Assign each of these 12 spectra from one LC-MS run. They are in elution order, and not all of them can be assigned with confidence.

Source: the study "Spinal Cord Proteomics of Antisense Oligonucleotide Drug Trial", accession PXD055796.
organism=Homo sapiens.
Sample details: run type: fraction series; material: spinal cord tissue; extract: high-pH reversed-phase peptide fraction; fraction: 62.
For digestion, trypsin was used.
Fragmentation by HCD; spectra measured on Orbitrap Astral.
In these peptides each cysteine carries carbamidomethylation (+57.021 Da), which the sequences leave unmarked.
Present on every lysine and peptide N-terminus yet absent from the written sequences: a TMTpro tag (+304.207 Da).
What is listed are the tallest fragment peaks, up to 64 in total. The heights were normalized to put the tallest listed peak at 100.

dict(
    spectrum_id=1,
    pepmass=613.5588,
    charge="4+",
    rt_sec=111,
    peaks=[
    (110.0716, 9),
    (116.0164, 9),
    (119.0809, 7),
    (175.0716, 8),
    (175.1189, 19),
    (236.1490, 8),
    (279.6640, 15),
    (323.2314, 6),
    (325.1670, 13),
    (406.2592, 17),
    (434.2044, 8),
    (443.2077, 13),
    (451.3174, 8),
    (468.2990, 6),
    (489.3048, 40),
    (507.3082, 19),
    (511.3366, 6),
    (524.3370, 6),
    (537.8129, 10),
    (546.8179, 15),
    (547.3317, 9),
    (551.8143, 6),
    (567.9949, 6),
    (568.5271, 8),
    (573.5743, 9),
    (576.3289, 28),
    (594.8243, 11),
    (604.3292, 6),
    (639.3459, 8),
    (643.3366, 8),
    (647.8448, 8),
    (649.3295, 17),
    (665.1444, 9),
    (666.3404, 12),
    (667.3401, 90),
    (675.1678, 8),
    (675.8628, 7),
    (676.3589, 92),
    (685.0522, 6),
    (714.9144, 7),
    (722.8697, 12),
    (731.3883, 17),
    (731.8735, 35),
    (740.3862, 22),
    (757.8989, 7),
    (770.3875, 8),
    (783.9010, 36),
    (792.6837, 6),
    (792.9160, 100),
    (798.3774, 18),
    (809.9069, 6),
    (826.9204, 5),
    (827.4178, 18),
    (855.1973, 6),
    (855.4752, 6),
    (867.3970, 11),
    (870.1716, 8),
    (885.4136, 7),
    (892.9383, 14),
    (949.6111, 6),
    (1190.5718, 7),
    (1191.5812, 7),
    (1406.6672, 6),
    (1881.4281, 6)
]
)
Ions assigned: 175.1189 is y1 | 489.3048 is y5^2 | 546.8179 is y6^2 | 604.3292 is y7^2 | 647.8448 is y8^2 | 676.3589 is y9^2 | 740.3862 is y10^2 | 783.9010 is y11^2 | 827.4178 is y12^2 | 892.9383 is y13^2 | 406.2592 is b1 | 507.3082 is b2 | 667.3401 is b3 | 798.3774 is b4 | 885.4136 is b5 | 537.8129 is y6-18^2 | 731.3883 is y10-18^2 | 731.8735 is y10-17^2 | 649.3295 is b3-18 | 867.3970 is b5-18 | 639.3459 is a3 | 770.3875 is a4 | 175.0716 is internal-SS
Best hit: TTCMSSQGSDDEQIKR
Probability: 99%
Alternatives: -

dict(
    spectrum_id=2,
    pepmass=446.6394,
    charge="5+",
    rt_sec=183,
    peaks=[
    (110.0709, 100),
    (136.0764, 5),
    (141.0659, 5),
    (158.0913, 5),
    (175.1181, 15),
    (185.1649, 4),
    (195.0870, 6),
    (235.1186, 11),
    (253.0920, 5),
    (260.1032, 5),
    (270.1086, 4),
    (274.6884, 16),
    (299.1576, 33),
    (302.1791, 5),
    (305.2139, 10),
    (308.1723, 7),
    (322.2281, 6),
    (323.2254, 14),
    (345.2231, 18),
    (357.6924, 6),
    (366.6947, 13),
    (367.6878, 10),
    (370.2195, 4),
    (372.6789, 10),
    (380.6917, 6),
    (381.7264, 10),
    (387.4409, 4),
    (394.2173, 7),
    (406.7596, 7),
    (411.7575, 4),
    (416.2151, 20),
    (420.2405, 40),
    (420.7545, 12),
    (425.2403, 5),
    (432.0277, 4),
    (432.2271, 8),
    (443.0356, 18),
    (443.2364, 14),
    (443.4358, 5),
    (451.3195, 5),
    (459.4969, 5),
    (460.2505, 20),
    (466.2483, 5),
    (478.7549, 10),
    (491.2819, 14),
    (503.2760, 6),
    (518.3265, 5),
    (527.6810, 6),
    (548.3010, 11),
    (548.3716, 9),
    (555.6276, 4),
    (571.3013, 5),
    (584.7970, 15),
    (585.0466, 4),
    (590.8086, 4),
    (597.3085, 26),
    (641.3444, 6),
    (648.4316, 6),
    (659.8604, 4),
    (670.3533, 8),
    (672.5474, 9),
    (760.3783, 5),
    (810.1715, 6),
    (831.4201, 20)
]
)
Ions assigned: 175.1181 is y1 | 345.2231 is y3 | 460.2505 is y4 | 597.3085 is y5 | 299.1576 is y5^2 | 367.6878 is y6^2 | 831.4201 is y7 | 416.2151 is y7^2 | 394.2173 is y10^3 | 420.2405 is b1 | 491.2819 is b2 | 548.3010 is b3 | 158.0913 is y1-17 | 760.3783 is b5-18 | 584.7970 is b9-18^2 | 641.3444 is b10-18^2 | 443.0356 is p-18^5 | 443.2364 is p-17^5 | 195.0870 is internal-GH | 235.1186 is internal-PH | 253.0920 is internal-HD | 308.1723 is internal-GHL | 110.0709 is imm H | 305.2139 is cleaved tag | 443.4358 is p-17^5 isotope
Best hit: DAGTELTGHLVPHHDGLR
Probability: 99%
Alternatives: -

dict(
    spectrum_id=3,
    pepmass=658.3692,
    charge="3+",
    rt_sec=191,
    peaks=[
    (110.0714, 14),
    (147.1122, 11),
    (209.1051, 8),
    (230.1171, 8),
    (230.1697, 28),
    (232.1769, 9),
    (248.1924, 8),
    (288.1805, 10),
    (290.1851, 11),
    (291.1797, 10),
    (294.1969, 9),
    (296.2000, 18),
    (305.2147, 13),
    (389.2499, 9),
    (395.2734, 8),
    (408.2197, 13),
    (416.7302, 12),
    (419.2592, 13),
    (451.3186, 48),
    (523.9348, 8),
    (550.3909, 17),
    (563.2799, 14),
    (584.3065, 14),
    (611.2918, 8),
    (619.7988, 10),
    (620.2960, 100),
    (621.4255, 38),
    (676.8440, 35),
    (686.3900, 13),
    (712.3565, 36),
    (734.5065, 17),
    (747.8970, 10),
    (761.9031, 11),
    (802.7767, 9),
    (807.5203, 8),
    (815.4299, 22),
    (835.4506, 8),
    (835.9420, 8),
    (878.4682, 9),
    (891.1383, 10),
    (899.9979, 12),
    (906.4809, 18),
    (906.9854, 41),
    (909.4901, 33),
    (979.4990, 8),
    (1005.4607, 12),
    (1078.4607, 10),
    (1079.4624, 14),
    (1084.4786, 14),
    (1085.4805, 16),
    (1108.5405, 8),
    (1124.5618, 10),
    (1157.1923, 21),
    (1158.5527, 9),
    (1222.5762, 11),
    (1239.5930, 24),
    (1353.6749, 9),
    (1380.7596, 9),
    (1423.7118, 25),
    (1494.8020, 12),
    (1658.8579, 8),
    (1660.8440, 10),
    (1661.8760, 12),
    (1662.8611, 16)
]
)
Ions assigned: 451.3186 is y1 | 550.3909 is y2 | 621.4255 is y3 | 734.5065 is y4 | 419.2592 is b1 | 288.1805 is b2^2 | 416.7302 is b4^2 | 1124.5618 is b6 | 1239.5930 is b7 | 620.2960 is b7^2 | 676.8440 is b8^2 | 1423.7118 is b9 | 712.3565 is b9^2 | 761.9031 is b10^2 | 1380.7596 is y9-18 | 686.3900 is b3-17 | 815.4299 is b4-17 | 408.2197 is b4-17^2 | 1222.5762 is b7-17 | 611.2918 is b7-18^2 | 305.2147 is cleaved tag
Best hit: NRQEYEDIAVK
Probability: 99%
Alternatives: -

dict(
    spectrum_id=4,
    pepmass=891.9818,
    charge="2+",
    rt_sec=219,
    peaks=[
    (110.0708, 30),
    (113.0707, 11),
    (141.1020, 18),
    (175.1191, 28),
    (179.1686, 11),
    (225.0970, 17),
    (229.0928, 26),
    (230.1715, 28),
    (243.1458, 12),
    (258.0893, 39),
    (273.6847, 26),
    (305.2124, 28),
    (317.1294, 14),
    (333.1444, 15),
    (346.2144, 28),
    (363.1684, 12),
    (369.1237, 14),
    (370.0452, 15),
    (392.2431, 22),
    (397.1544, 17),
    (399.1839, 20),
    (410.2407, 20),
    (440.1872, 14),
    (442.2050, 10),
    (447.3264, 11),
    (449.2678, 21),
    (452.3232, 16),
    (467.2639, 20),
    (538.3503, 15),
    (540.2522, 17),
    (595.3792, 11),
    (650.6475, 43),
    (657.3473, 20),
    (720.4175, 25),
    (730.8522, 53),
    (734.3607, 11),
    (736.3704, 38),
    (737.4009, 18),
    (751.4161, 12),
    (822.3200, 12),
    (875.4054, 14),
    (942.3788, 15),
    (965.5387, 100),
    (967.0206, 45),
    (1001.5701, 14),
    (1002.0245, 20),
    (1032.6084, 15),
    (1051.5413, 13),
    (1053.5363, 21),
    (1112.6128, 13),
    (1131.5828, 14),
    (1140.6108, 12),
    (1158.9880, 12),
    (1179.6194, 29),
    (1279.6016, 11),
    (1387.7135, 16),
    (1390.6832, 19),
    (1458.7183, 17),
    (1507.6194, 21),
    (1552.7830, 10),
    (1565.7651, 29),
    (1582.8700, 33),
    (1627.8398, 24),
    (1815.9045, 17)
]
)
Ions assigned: 538.3503 is y2 | 595.3792 is y3 | 965.5387 is y6 | 392.2431 is b1 | 305.2124 is cleaved tag
Best hit: SEPAEPCIGSK
Probability: 65%
Alternatives: -

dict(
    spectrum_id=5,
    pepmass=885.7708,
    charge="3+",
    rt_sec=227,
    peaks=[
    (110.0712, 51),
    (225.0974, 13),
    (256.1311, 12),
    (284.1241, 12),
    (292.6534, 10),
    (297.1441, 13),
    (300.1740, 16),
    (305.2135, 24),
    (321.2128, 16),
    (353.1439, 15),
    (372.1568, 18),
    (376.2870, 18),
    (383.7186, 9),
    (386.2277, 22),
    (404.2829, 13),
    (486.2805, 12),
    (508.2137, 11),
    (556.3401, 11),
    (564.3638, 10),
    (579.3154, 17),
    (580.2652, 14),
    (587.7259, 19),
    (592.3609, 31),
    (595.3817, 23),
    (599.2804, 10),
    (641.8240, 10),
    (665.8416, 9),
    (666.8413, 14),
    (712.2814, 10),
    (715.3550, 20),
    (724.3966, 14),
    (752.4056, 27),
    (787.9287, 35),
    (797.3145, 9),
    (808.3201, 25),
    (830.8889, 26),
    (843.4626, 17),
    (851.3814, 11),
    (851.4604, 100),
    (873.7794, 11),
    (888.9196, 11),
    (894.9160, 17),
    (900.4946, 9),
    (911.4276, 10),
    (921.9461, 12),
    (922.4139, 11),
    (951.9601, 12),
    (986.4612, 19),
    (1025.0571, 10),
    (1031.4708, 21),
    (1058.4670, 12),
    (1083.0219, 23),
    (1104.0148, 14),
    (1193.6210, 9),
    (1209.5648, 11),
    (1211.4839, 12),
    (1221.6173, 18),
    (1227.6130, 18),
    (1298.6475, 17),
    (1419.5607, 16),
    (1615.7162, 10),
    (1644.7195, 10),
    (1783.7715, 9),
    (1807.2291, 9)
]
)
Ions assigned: 595.3817 is y3 | 404.2829 is b1 | 592.3609 is b3 | 752.4056 is b4 | 851.4604 is b5 | 1221.6173 is b9 | 715.3550 is b11^2 | 1209.5648 is y8-17 | 376.2870 is a1 | 564.3638 is a3 | 724.3966 is a4 | 1193.6210 is a9 | 284.1241 is internal-PGE | 508.2137 is internal-PGESH | 110.0712 is imm H | 305.2135 is cleaved tag
Best hit: VSTCVPGESHANDLECSGK
Probability: 90%
Alternatives: -

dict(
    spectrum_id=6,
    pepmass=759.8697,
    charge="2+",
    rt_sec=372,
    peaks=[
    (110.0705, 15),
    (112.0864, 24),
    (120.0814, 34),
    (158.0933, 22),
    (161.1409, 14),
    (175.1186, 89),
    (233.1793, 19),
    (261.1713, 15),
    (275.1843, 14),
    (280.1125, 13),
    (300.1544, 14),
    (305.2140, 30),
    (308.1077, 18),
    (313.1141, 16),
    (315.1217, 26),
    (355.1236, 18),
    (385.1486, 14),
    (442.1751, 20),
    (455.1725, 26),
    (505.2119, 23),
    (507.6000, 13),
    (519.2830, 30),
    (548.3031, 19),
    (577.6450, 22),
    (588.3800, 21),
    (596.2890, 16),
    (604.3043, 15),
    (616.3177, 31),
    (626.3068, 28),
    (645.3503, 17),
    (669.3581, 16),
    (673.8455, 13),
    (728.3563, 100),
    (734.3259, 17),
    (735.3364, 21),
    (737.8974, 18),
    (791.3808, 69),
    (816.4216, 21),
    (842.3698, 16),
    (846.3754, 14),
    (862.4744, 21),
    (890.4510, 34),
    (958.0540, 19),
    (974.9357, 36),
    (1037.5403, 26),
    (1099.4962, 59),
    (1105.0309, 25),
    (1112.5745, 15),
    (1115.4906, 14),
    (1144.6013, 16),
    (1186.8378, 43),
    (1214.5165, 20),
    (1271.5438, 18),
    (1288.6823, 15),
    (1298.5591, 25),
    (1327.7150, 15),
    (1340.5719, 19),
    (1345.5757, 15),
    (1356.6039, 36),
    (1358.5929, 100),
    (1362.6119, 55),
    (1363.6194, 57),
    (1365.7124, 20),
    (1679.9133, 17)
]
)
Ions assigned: 175.1186 is y1 | 728.3563 is y5 | 1099.4962 is y8 | 548.3031 is b2 | 791.3808 is b4 | 890.4510 is b5 | 1037.5403 is b6 | 158.0933 is y1-17 | 455.1725 is internal-FCF | 112.0864 is imm R-17 | 120.0814 is imm F | 305.2140 is cleaved tag
Best hit: DQQDVFCFR
Probability: 99%
Alternatives: -

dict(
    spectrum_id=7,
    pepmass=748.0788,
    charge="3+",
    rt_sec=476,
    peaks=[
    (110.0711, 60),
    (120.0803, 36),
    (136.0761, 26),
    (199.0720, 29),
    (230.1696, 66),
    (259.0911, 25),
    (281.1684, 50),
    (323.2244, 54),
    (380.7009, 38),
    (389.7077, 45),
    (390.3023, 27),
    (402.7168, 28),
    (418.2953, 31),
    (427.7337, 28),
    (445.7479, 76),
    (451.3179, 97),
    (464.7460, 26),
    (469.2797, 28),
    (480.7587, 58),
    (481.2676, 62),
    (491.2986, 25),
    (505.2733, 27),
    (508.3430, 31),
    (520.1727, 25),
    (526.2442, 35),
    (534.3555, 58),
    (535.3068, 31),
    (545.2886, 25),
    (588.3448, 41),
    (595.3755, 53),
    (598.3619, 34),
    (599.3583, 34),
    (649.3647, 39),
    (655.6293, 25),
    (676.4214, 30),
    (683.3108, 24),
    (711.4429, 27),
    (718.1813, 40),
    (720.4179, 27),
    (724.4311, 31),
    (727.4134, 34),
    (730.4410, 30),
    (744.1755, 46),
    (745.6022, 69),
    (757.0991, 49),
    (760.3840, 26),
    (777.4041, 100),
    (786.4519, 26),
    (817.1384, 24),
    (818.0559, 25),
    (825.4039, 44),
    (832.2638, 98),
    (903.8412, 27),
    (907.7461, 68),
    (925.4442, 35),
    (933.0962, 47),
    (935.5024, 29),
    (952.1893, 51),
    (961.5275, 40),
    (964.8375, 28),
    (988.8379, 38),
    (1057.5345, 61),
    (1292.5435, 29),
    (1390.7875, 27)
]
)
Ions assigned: 451.3179 is y1 | 598.3619 is y2 | 711.4429 is y3 | 777.4041 is b5 | 961.5275 is b7 | 534.3555 is y2-64 | 760.3840 is b5-17
Best hit: GQATDIAIQAEEIM[Oxidation]K
Probability: 90%
Alternatives: -

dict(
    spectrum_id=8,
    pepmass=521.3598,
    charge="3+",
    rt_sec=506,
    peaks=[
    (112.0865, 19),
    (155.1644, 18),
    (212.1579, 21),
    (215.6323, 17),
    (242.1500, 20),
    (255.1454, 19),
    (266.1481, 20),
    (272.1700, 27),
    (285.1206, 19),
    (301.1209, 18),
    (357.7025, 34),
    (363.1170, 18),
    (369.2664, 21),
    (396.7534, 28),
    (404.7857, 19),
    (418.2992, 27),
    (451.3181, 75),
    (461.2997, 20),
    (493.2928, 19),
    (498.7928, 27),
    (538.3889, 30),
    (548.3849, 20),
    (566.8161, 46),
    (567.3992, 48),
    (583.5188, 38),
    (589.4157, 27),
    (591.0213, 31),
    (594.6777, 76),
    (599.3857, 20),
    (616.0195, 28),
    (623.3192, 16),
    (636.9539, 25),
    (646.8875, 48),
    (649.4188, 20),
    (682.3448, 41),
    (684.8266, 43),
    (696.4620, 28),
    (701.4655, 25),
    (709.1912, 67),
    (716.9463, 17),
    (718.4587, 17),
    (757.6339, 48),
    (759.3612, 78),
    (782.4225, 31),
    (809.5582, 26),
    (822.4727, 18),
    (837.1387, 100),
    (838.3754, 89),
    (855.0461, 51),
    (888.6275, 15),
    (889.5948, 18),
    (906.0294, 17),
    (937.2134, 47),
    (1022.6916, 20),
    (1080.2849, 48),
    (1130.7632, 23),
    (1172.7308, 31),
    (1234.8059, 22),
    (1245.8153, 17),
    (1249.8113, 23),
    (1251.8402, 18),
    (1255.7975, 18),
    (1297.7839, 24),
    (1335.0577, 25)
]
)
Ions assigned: 272.1700 is y2 | 599.3857 is y5 | 369.2664 is b1^2 | 589.4157 is b5^2 | 255.1454 is y2-17 | 636.9539 is b6-18^2 | 112.0865 is imm R-17
Best hit: KLLLTLPR
Probability: 90%
Alternatives: -

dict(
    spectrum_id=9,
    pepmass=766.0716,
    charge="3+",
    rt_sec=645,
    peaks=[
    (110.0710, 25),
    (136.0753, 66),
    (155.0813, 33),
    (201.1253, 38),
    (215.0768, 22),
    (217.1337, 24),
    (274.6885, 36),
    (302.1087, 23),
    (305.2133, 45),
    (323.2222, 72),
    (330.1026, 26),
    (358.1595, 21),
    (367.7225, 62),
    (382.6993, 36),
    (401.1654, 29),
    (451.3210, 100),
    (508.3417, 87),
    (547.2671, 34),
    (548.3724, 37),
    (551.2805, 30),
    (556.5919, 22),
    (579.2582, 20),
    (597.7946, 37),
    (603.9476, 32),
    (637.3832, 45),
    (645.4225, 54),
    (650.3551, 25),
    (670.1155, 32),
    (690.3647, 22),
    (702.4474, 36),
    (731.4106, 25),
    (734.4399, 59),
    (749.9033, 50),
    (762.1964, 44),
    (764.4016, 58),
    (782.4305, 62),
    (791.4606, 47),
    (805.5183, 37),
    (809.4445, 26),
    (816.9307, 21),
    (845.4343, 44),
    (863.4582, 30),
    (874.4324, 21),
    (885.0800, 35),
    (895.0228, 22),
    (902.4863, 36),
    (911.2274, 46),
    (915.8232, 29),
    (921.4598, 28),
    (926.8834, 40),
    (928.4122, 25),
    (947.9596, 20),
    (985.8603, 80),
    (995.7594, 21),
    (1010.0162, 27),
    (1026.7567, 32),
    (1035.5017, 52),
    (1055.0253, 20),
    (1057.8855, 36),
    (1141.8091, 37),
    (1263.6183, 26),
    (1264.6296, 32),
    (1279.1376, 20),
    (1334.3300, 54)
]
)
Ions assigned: 451.3210 is y1 | 508.3417 is y2 | 637.3832 is y3 | 734.4399 is y4 | 367.7225 is y4^2 | 791.4606 is y5 | 551.2805 is b2 | 650.3551 is b3 | 764.4016 is b4 | 863.4582 is b5 | 1035.5017 is b7 | 1263.6183 is b9 | 845.4343 is b5-18 | 902.4863 is b6-18 | 358.1595 is internal-DIE | 401.1654 is internal-GDID | 305.2133 is cleaved tag | 1264.6296 is b9 isotope
Best hit: MDVNVGDIDIEGPEGK
Probability: 99%
Alternatives: -

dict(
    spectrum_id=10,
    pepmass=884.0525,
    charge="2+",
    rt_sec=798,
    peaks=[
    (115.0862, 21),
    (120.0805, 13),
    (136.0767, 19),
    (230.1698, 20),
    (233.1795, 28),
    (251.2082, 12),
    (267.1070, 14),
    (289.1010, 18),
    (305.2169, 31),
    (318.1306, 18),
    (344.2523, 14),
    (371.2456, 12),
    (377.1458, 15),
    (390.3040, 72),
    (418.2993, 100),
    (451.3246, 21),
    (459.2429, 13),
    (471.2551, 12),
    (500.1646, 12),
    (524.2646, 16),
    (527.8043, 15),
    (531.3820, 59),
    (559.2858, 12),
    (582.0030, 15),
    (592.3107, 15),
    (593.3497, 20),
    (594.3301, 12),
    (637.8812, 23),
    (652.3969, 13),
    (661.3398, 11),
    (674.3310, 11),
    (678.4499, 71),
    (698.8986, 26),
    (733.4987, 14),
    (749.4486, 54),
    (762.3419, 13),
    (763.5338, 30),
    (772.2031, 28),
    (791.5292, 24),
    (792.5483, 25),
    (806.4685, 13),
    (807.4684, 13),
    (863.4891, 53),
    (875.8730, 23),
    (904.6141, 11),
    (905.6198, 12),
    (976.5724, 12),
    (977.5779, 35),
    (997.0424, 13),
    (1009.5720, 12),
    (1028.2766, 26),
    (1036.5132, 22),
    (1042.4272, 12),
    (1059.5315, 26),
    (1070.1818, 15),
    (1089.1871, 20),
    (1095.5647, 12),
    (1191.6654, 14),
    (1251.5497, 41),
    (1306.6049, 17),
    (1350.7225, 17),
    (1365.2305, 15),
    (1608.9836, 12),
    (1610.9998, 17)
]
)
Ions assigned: 451.3246 is y1 | 652.3969 is y4 | 749.4486 is y5 | 806.4685 is y6 | 863.4891 is y7 | 976.5724 is y8 | 418.2993 is b1 | 531.3820 is b2 | 678.4499 is b3 | 791.5292 is b4 | 904.6141 is b5 | 390.3040 is a1 | 763.5338 is a4 | 120.0805 is imm F | 305.2169 is cleaved tag | 905.6198 is b5 isotope
Best hit: IIFIIGGPGSGK
Probability: 99%
Alternatives: -

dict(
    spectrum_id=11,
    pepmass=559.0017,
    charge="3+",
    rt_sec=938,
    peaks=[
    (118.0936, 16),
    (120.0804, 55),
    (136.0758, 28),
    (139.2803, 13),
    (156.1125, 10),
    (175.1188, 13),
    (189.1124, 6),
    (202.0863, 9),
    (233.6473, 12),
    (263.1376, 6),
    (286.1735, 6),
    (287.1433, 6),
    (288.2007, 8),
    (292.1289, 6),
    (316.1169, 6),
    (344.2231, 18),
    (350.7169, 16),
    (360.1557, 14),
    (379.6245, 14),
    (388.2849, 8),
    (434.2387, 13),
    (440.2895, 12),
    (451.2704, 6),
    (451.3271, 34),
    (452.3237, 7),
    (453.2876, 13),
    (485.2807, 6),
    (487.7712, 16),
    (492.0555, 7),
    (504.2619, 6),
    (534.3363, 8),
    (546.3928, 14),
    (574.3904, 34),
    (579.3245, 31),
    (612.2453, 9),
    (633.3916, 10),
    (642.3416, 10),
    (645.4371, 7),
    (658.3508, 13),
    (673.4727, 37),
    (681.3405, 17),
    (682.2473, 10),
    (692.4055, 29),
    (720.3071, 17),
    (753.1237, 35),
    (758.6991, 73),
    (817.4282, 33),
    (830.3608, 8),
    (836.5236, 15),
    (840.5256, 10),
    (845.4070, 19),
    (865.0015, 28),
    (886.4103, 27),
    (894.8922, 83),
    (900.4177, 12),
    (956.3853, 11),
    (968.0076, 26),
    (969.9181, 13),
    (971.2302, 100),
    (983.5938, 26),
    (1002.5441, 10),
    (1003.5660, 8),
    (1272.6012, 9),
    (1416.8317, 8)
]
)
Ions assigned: 175.1188 is y1 | 288.2007 is y2 | 451.2704 is y3 | 579.3245 is y4 | 692.4055 is y5 | 1002.5441 is y7 | 574.3904 is b3 | 836.5236 is b5 | 983.5938 is b6 | 434.2387 is y3-17 | 546.3928 is a3 | 120.0804 is imm F | 136.0758 is imm Y
Best hit: LGVVYFLQYIR
Probability: 99%
Alternatives: -

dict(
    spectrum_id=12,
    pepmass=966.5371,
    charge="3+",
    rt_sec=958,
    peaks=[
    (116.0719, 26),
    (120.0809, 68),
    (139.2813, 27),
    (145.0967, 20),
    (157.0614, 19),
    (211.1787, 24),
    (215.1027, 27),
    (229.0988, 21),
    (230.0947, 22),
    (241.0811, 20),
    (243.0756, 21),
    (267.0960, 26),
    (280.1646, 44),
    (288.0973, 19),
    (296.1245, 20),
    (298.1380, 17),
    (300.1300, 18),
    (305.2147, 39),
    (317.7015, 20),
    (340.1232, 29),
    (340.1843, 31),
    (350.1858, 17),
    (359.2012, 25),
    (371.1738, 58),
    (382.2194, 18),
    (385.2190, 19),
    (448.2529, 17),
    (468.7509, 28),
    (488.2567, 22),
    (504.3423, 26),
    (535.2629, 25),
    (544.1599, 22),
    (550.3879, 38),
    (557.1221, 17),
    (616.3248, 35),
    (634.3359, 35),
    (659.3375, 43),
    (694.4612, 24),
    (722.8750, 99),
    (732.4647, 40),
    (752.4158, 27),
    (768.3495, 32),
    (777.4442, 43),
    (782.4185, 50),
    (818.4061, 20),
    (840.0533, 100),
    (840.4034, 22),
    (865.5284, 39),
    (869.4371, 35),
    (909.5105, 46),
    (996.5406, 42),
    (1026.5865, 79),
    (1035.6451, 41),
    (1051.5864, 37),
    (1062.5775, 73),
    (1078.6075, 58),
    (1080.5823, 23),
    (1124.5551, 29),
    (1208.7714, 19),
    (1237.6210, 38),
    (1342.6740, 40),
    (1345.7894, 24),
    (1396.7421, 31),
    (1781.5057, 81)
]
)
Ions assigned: 550.3879 is y2 | 865.5284 is y5 | 1035.6451 is y7 | 909.5105 is y14^2 | 535.2629 is b2 | 634.3359 is b3 | 1080.5823 is b7 | 616.3248 is b3-18 | 1062.5775 is b7-18 | 120.0809 is imm F | 305.2147 is cleaved tag
Best hit: DDVFLSVPCILGQNGISDLVK
Probability: 90%
Alternatives: -